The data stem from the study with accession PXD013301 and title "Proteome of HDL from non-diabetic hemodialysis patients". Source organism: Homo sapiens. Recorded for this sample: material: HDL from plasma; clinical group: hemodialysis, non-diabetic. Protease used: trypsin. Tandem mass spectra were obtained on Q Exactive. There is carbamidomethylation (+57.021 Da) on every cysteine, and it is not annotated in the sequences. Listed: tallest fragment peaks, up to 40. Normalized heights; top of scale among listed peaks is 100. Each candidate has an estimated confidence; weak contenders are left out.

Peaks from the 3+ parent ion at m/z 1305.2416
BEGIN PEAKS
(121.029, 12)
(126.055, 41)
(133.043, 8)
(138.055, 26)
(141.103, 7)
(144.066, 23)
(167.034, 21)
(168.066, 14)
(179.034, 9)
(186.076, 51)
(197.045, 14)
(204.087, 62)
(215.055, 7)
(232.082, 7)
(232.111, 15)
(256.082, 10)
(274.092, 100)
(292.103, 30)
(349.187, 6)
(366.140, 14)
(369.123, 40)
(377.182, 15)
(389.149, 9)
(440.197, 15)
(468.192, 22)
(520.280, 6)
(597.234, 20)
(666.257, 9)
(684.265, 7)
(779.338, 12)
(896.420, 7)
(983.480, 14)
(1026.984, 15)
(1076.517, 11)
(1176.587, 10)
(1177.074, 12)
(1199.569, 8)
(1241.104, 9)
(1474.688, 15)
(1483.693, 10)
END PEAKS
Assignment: not identified